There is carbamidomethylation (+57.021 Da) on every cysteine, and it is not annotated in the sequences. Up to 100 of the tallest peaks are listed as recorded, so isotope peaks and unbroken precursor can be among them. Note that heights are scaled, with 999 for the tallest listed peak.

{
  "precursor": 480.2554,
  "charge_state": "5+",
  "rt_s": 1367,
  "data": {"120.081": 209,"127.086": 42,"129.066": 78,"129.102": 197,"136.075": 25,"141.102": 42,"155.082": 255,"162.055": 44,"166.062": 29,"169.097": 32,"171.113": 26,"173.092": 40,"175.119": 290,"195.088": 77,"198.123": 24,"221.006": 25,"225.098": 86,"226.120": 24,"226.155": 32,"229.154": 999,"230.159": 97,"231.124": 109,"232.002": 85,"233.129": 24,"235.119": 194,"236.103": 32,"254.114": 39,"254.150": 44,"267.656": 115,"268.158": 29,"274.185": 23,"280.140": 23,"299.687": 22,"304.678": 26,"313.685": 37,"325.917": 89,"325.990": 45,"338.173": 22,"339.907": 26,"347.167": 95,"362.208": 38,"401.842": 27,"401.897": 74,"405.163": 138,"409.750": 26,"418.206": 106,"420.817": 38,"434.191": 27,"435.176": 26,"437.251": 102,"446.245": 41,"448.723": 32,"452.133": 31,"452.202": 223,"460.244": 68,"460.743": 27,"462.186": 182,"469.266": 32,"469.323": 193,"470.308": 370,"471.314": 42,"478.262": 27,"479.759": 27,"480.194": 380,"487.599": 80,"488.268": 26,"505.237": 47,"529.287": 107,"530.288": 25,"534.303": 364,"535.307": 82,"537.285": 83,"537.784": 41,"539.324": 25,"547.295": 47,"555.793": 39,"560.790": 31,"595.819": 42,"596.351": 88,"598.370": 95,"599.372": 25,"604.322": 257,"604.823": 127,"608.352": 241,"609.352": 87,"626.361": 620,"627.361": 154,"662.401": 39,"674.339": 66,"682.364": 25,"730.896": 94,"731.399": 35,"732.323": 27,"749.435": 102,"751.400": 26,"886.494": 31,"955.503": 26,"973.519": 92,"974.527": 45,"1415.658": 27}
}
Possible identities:
  EAVKHFGPAPGVPHSHSKPYVR, probability 0.99
Calculated monoisotopic mass: 2396.2502 Da | Error: -4.0 ppm | Share of listed intensity explained: 29% | Cleavages seen: 12 of 21 | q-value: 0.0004 | Residues the ladder does not order: E1-A9, G11-V12
Peak labels: imm(F) 120.081, imm(Y) 136.075, a2+ 173.092, y1+ 175.119, internal GPA 226.120, internal PGV 254.150, y4++ 267.656, y4++ iso1 268.158, y2+ 274.185, y3+ 437.251, b9-H2O++ 460.244, b9-H2O++ iso1 460.743, y8-H2O++ 478.262, y13+++ 487.599, y4+ 534.303, y4+ iso1 535.307, b11-H2O++ 537.285, b11-H2O++ iso1 537.784, b5-H2O+ 547.295, y9++ 555.793, b12++ 595.819, y10++ 604.322, y10++ iso1 604.823, y5+ 662.401, internal PHSHSK 674.339, y12++ 682.364, y13++ 730.896, y13++ iso1 731.399, y6+ 749.435, b7-H2O+ 751.400, y7+ 886.494, y8-H2O+ 955.503, y8+ 973.519, y8+ iso1 974.527

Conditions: The biological source of the sample is Arabidopsis thaliana. Immunoprecipitation-mass spectrometry to identify proteins interacting with COMPANION OF CELLULOSE SYNTHASE 1 (CC1), a cellulose synthase complex component that maintains cellulose synthesis under salt stress. GFP-CC1 expressed in the cc1cc2 double mutant was pulled down with anti-GFP beads, with the plasma membrane marker GFP-Lti6b as negative control. Experimental condition: material: seedlings; time: 10 days growth; medium: liquid half-strength Murashige and Skoog with 1% sucrose; extract: microsomal fraction, anti-GFP immunoprecipitation. Digestion of the proteins employed trypsin. Fragmentation: HCD; instrument: Q Exactive HF.